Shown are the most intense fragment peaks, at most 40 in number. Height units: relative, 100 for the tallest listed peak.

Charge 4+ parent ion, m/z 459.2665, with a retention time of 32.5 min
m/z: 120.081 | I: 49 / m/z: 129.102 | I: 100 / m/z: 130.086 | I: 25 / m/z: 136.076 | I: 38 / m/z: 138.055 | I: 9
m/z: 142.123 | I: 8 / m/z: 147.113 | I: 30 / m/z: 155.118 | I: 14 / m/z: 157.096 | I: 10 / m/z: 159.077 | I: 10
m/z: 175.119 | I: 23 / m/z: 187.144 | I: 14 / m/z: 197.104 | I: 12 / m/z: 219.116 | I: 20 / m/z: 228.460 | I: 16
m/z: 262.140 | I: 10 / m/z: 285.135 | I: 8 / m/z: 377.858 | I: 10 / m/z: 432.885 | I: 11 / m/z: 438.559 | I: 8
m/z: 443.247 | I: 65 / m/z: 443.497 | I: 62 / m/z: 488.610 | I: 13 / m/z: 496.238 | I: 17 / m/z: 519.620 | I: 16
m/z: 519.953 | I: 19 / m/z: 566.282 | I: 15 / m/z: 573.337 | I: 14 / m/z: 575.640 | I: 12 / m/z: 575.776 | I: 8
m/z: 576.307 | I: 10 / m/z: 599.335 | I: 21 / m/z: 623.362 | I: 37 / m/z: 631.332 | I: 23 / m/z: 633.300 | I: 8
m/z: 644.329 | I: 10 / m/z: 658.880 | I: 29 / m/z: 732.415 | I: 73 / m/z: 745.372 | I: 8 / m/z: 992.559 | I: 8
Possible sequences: {"LTGVFAPRPSTGPHKLR": "90%"}
Modified residues: none
Chemical formula: C83H136N26O21
Monoisotopic mass: 1833.0373 Da
Error: -0.2 ppm
Share of listed intensity explained: 28%
Stretches of unproven order: L1-V4, P7-R8, P9-L16
Peak labels:
175.119	y1
992.559	y9
623.362	y11^2+
658.880	y12^2+
732.415	y13^2+
488.610	y13^3+
187.144	a2
120.081	imm F

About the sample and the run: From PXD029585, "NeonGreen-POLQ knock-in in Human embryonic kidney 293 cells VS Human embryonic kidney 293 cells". Source species: Homo sapiens. Conditions of this sample: strain: HEK-293T; material: nuclear extract; extract: mNeonGreen-Trap immunoprecipitation. Digest: trypsin. How were the spectra acquired? On Orbitrap Exploris 480, using HCD.